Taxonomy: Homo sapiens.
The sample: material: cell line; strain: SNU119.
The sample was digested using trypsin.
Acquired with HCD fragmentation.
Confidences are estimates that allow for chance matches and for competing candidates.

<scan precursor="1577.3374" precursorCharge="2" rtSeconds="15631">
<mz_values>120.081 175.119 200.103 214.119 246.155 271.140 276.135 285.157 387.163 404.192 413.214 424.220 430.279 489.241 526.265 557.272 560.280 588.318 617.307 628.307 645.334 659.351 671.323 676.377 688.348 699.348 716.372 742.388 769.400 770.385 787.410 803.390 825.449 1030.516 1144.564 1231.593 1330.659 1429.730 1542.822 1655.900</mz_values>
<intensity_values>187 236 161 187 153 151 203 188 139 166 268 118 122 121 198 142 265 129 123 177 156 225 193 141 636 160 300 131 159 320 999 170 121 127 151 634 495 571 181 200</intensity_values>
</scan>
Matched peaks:
m/z 175.12: y1
m/z 246.16: y2
m/z 430.28: y4
m/z 803.39: y7
m/z 1030.52: y9
m/z 1144.56: y10
m/z 1231.59: y11
m/z 1330.66: y12
m/z 1429.73: y13
m/z 1542.82: y14
m/z 1655.90: y15
m/z 214.12: b3
m/z 285.16: b4
m/z 413.21: b5
m/z 560.28: b6
m/z 688.35: b7
m/z 787.41: b8
m/z 671.32: b7-NH3
m/z 769.40: b8-H2O
m/z 770.39: b8-NH3
m/z 200.10: int(AQ)
m/z 271.14: int(AAQ)
m/z 276.14: int(QF)
m/z 404.19: int(QFQ)
m/z 526.27: int(PWLE)
m/z 120.08: imm. F
Interpretation: AAAAQFQVPWLESVLIVVSNNIDEEALAR (0.99)
Modified residues: none
Source protein: Nicotinate phosphoribosyltransferase (NAPRT, Q6XQN6)
Residues: 337-365
Observed mass: 3152.660 Da